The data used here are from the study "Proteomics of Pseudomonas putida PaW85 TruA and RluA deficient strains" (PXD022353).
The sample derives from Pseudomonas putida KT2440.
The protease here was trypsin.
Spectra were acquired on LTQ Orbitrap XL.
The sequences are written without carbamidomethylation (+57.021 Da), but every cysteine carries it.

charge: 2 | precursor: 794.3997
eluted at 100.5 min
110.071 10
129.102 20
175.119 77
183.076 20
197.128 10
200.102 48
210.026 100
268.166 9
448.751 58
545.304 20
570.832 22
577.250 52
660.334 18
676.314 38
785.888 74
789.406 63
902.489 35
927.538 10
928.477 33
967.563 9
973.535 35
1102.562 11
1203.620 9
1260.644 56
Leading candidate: AQQGTEALLVCGGGAR
Estimated confidence: 99%
Lower-ranked matches: none found
Mods: only the fixed ones; Formula: C64H110N22O23S; Precursor mass error: +0.9 ppm; Share of listed intensity explained: 62%; Bonds covered: 10 of 15; Source protein: Anhydro-N-acetylmuramic acid kinase (anmK, Q88QQ4); Observed mass: 1586.785 Da; Order not shown by the fragments: A1-Q2, C11-A15
Assignments:
175.119	y1
183.076	b2-NH3
200.102	b2
577.250	y6
676.314	y7
785.888	precursor-NH3++
789.406	y8
902.489	y9
973.535	y10
1102.562	y11
1203.620	y12
1260.644	y13